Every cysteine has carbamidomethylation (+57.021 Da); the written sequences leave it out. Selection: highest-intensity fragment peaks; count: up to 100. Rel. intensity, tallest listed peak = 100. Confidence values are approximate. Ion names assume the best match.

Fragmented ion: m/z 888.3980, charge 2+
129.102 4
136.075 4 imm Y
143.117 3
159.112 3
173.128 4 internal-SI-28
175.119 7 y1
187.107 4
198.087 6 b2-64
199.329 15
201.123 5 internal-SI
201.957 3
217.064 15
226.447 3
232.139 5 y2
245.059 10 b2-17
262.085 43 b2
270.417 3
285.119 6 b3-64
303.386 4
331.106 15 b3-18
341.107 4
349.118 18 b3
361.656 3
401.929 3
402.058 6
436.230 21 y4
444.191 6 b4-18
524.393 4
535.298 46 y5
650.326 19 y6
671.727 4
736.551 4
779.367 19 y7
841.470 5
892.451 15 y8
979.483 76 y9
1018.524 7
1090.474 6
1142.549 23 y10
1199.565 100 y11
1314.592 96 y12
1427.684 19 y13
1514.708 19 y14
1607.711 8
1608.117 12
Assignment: M(+15.99)NSIDGYSIEDVGFGR
Match confidence: very strong
Molecular formula: C75H114N20O28S
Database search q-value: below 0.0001
Observed mass: 1774.781 Da

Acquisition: Sample organism: Schistosoma mansoni. Sample details: material: esophageal fragment of adult worm; time: adult, 45 days after mouse infection. Digestion of the proteins employed trypsin. Instrument used: Q Exactive HF.